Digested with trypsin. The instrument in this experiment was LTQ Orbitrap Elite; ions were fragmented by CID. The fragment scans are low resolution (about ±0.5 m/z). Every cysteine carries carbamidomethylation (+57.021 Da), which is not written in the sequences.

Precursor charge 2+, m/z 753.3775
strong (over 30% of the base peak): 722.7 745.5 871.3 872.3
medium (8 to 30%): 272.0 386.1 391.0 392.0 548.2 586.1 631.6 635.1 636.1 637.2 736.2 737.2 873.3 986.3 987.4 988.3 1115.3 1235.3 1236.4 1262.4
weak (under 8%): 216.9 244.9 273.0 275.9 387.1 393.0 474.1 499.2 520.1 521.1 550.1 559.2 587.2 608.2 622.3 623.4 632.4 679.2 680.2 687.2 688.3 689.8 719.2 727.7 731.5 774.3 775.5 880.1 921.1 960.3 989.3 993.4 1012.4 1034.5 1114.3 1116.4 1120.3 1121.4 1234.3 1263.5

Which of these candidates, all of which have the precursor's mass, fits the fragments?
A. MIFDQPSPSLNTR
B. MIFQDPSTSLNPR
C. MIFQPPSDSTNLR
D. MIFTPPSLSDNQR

Best fit: B

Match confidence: 99%
Annotation: 272.0 (y2) | 386.1 (y3) | 499.2 (y4) | 586.1 (y5) | 687.2 (y6) | 774.3 (y7) | 871.3 (y8) | 986.3 (y9) | 631.6 (y11++) | 244.9 (b2) | 392.0 (b3) | 520.1 (b4) | 635.1 (b5) | 1120.3 (b10) | 1234.3 (b11) | 216.9 (a2)